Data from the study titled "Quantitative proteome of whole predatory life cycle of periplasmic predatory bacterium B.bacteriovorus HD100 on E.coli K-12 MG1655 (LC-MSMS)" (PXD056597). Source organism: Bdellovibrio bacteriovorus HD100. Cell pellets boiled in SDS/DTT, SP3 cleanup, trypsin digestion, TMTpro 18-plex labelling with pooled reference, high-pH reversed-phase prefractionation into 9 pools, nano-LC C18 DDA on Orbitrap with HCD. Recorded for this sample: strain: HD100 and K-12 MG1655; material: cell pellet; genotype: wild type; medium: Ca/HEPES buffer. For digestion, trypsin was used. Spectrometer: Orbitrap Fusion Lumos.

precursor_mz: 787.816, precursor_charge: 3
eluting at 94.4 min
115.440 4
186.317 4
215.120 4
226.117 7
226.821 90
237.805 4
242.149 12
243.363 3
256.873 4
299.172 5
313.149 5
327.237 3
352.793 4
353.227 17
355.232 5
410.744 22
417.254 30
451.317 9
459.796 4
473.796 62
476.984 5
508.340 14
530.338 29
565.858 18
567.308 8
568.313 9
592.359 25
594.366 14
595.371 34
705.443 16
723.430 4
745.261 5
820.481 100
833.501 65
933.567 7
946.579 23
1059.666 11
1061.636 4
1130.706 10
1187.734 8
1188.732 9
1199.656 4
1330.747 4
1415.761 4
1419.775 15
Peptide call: (+304.21)-SSLLQILAGLQIPQSGK(+304.21)
Confidence in the match: confident, 99%
PTMs: a TMTpro tag on the N-terminus and a TMTpro tag on K17
Formula: C94[13C]14H187N23[15N]4O30
Theoretical neutral mass: 2360.4288 Da
Share of listed intensity explained: 53%
Bonds covered: 13 of 16
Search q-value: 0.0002
Protein: ABC transporter ATP-binding protein (Bd1769, Q6MM73)
Residues: 46-62
Annotation:
internal PQ 226.117
internal LQ 242.149
internal GLQ 299.172
internal PQS 313.149
internal LLQ 355.232
y(5) 2+ 410.744
y(1) 451.317
y(2) 508.340
b(3) 592.359
y(3) 595.371
b(4) 705.443
y(4) 723.430
y(5) 820.481
b(5) 833.501
y(6) 933.567
b(6) 946.579
b(7) 1059.666
b(8) 1130.706
b(9) 1187.734
b(9) isotope 1188.732